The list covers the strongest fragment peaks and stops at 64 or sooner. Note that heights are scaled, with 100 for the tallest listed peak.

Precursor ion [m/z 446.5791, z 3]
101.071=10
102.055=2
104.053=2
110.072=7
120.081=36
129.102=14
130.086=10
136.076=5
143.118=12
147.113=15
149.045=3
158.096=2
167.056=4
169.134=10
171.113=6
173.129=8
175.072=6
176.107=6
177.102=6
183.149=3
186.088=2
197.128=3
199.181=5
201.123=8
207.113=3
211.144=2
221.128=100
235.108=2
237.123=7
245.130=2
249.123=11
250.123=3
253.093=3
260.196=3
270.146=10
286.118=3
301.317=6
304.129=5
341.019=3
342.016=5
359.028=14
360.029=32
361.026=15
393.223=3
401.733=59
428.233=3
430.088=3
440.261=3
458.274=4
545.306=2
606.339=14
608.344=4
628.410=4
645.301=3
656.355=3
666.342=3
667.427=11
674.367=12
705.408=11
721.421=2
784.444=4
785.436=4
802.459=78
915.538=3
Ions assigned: 147.113: y1+; 250.123: y2+; 606.339: y5+; 705.408: y6+; 802.459: y7+; 401.733: y7++; 915.538: y8+; 458.274: y8++; 545.306: y10++; 249.123: b2+; 129.102: y1-H2O+; 130.086: y1-NH3+; 784.444: y7-H2O+; 785.436: y7-NH3+; 393.223: y7-NH3++; 221.128: a2+; 169.134: PV-CO internal; 173.129: SI-CO internal; 175.072: SS internal; 183.149: IP-CO internal; 197.128: PV internal; 201.123: SI internal; 207.113: FS-CO internal; 211.144: IP internal; 235.108: FS internal; 440.261: PVSR internal; 656.355: PVSRIC internal; 120.081: imm(F)
Plausible peptides:
1) TFSSIPVSRICK - 99%
PTMs: none
Molecular formula: C59H100N16O17S
Precursor error: -1.4 ppm
Matched intensity: 65%
Backbone bonds with an ion: 7 of 11
Protein: Cytoplasmic dynein 1 heavy chain 1 (Dync1h1, Q9JHU4)
Residues: 4158-4169
Residues the ladder does not order: T1-F2, S8-I10

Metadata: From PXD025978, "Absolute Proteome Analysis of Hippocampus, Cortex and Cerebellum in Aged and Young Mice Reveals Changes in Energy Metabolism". The sample comes from Mus musculus. The sample: strain: C57BL/10J; extract: SDS lysate, MED FASP LysC and trypsin digest. Enzymatic digestion was performed using trypsin. The instrument was Q Exactive HF, and the fragmentation method was HCD.